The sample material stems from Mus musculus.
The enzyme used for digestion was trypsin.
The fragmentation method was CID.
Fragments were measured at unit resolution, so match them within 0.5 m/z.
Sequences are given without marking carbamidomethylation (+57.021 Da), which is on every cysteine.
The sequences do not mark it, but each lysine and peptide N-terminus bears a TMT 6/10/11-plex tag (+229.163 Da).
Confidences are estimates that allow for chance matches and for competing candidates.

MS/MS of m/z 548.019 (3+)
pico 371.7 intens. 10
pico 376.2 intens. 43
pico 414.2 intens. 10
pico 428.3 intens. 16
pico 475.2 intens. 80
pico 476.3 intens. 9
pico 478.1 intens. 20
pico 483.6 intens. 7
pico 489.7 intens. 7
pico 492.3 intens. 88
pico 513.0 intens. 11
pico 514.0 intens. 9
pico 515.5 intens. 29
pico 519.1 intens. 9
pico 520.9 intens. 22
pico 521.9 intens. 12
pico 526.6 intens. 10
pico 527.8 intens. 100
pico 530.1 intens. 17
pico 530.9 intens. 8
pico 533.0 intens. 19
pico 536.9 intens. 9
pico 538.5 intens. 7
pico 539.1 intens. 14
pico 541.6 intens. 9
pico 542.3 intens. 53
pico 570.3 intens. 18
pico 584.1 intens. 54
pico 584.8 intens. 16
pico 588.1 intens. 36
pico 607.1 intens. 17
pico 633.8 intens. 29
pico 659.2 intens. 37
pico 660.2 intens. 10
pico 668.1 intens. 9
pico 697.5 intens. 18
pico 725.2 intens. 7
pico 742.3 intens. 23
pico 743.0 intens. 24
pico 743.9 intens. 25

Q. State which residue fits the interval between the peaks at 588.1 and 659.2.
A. Difference 71.1, in line with alanine (A) (residue mass 71.0).

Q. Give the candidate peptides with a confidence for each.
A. REVQLQAIVK
Match probability: 99%

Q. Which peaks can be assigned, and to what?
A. 371.7 b4^2, 376.2 y1, 428.3 b5^2, 475.2 y2, 476.3 y2+i, 492.3 b6^2, 527.8 b7^2, 542.3 precursor-18^3, 570.3 y3-18, 584.1 b8^2, 588.1 y3, 633.8 b9^2, 659.2 y4, 660.2 y4+i, 725.2 b4-17, 742.3 b4

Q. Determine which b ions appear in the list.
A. b4, b5, b6, b7, b8 and b9.

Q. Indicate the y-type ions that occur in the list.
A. y1, y2, y3 and y4.

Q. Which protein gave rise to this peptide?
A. S phase cyclin A-associated protein in the ER (Scaper, F8VQ70), residues 604 to 613.